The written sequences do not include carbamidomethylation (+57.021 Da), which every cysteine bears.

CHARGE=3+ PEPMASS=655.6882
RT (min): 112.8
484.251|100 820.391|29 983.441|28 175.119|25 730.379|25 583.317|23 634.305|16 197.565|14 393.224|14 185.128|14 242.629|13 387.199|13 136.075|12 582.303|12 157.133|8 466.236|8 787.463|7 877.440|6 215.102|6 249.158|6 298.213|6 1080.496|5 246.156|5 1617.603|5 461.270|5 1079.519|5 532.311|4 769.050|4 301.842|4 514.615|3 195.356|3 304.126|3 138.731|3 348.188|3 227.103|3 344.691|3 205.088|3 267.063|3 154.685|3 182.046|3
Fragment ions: 175.119 -> y1; 387.199 -> y3; 484.251 -> y4; 242.629 -> y4²⁺; 583.317 -> y5; 730.379 -> y6; 877.440 -> y7; 1079.519 -> y9; 185.128 -> b2; 298.213 -> b3; 461.270 -> b4; 787.463 -> b8; 466.236 -> y4-H2O; 157.133 -> a2; 136.075 -> immonium Y
Plausible peptides:
  ALLYLAAAVSDFFVPPDR (confidence 0.99)
Modifications: none; Explained intensity: 59%; Cleavages seen: 11 of 17

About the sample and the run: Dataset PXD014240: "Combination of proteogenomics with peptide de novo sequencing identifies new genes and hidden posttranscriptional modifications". In terms of species, the sample is from Sordaria macrospora. Conditions of this sample: strain: R19027 (wild type); genotype: wild type; genome: PRJNA391581; material: mycelium; time: 7 days; medium: BMM liquid medium; method: trypsin digestion, pH 8. The protease used was trypsin.